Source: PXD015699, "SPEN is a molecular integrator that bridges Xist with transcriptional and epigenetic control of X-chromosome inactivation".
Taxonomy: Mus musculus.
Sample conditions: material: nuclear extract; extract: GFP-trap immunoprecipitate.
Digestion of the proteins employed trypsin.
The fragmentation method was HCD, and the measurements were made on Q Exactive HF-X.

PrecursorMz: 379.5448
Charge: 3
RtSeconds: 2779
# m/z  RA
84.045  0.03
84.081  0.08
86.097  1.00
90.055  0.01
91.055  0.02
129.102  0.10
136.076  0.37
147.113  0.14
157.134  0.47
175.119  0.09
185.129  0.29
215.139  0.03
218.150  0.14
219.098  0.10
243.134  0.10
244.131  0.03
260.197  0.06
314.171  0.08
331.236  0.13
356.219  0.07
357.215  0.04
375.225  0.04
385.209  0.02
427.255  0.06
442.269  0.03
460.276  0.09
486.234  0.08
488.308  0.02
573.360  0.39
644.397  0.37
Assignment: KDLEYLDLK
Conf.: 99%
Mods: none | Chemical formula: C52H85N11O17 | Error: +0.1 ppm | Matched intensity: 43% | Bonds covered: 6 of 8 | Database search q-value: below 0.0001 | Organism: Mus musculus | Precursor neutral mass: 1135.613 Da | Order not fixed by the main ion series: K1-D2, E4-Y5
Labelled peaks: 84.05 imm(E-H2O), 84.08 imm(K-NH3), 86.10 imm(L/I), 129.10 y1-H2O, 136.08 imm(Y), 147.11 y1, 244.13 b2, 260.20 y2, 357.22 b3, 375.23 y3, 488.31 y4